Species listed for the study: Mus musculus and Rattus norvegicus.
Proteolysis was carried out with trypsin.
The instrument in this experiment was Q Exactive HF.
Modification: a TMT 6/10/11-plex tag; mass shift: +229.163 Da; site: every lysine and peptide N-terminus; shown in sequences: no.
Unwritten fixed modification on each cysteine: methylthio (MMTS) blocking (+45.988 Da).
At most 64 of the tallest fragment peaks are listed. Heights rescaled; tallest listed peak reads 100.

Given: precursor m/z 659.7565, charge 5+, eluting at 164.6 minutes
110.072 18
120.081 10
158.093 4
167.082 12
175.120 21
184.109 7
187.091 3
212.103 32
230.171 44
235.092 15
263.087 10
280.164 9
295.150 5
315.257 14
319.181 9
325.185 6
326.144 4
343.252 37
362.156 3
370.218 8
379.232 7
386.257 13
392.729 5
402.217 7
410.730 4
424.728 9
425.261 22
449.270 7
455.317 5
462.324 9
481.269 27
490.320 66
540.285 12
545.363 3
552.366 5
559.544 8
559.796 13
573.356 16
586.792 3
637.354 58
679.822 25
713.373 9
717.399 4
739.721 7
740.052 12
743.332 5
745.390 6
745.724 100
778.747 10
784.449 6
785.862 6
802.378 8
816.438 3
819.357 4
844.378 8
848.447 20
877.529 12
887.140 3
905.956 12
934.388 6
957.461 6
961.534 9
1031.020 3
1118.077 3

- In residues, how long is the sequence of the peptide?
  The peptide has 24 residues.

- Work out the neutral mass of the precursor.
  3293.746 Da [(m/z − 1.00728) × 5].

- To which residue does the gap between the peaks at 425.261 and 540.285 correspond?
  The step is 115.024; aspartate (D) has residue mass 115.027 and matches it.

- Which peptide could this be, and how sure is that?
    LFM[Oxidation]PNLVPPKIPDGERVDFDDIHR, 99%

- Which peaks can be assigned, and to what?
  y1 (175.12); y3 (425.26); y4 (540.29); y6 (802.38); y9++ (586.79); y11++ (679.82); y13++ (785.86); y16+++ (713.37); y17++ (1118.08); y17+++ (745.72); y18+++ (778.75); y19+++ (816.44); b1 (343.25); b2 (490.32); b3 (637.35); b5 (848.45); b6 (961.53); y1-NH3 (158.09); y2-NH3 (295.15); b3-CH4SO (573.36); b5-CH4SO (784.45); a1 (315.26); a2 (462.32); internal-PN-CO (184.11); internal-PN (212.10); internal-PNL (325.19); internal-PK (455.32); internal-PPK (552.37); internal-PPKIPD (877.53); immonium H (110.07); immonium F (120.08); whole tag (230.17)

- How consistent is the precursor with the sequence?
  m/z calculated: 659.7600. Resulting error: -5.3 ppm.

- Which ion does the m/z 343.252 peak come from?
  You are looking at b1 at m/z 343.252, which corresponds to the first residue (L), charge 1+.

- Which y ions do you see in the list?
  y1, y3, y4, y6, y9, y11, y13, y16, y17, y18 and y19.